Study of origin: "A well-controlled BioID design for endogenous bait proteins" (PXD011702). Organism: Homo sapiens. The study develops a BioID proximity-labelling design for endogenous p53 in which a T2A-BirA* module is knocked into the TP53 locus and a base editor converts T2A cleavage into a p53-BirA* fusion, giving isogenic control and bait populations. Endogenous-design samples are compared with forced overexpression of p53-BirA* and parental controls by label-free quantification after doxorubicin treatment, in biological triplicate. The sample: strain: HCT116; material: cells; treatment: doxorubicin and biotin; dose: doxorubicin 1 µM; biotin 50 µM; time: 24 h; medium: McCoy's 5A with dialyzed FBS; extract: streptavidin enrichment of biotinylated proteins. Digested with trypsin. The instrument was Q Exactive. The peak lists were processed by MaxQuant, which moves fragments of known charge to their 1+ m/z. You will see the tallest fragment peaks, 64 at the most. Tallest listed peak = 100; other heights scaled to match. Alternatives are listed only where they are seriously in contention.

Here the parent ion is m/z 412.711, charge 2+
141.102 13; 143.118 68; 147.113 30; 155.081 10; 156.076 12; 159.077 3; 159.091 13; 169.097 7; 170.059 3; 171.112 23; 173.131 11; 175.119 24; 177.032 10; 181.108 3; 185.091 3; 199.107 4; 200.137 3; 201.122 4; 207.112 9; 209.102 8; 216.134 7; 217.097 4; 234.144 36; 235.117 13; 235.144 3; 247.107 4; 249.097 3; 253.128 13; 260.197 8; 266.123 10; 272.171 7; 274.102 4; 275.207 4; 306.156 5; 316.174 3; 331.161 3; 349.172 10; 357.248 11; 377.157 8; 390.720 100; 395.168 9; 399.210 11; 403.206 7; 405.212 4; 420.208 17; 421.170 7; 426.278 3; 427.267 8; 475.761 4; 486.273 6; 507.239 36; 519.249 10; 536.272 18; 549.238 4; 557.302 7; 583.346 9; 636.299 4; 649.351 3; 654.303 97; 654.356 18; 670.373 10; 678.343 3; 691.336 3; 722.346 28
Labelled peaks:
- 147.113: y(1)
- 234.144: y(2)
- 349.172: y(3)
- 420.208: y(4)
- 507.239: y(5)
- 654.303: y(6)
- 171.112: b(2)
- 405.212: b(4)
- 216.134: y(2)-H2O
- 331.161: y(3)-H2O
- 636.299: y(6)-H2O
- 143.118: a(2)
- 274.102: int. SAD
- 421.170: int. FSAD
Proposed sequence: AVFSADSK
Certainty: 0.99
Elemental formula: C36H57N9O13
Monoisotopic mass: 823.4076 Da
Matched intensity: 41%
Backbone bonds with an ion: 6 of 7
Protein match: WD repeat-containing protein 75 (WDR75, Q8IWA0)
Position in protein: 22-29
Taxon: Homo sapiens
Order not fixed by the main ion series: A1-V2